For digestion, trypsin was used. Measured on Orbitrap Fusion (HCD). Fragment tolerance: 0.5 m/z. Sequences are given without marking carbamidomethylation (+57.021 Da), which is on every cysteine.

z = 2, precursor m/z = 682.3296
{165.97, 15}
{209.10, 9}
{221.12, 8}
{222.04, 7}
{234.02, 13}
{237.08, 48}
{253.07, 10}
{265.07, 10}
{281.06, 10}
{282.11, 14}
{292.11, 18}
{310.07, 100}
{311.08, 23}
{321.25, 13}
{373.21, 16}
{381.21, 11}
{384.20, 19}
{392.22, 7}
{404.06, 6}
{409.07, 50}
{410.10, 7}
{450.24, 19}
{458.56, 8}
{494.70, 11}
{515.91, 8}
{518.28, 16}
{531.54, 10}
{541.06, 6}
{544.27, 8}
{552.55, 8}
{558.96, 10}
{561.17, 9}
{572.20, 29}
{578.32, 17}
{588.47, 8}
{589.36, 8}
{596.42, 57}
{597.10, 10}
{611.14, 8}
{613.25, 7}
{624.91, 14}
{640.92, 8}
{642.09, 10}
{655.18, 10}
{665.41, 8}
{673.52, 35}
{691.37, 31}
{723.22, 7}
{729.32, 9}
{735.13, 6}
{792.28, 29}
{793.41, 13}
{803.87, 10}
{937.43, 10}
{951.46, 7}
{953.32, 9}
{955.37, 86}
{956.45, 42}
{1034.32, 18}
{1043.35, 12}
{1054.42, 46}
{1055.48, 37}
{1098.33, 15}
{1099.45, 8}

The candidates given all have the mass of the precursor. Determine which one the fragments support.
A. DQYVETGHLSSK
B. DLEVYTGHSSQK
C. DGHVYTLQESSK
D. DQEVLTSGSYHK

It's C: DGHVYTLQESSK. b and y ions with a match: 7 for A, 2 for B, 15 for C and 3 for D.

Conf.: very high
Peak annotations: y2 (234.02), a3 (282.11), b3-18 (292.11), b3 (310.07), y3 (321.25), a4 (381.21), b4 (409.07), b4 M+1 (410.10), y4 (450.24), a5 (544.27), y5-17 (561.17), b5 (572.20), y5 (578.32), y10^2 (596.42), y11^2 (624.91), b6-18 (655.18), prec-18^2 (673.52), y6 (691.37), y7 (792.28), y7 M+1 (793.41), y8-18 (937.43), y8 (955.37), y8 M+1 (956.45), b9 (1043.35), y9 (1054.42), y9 M+1 (1055.48)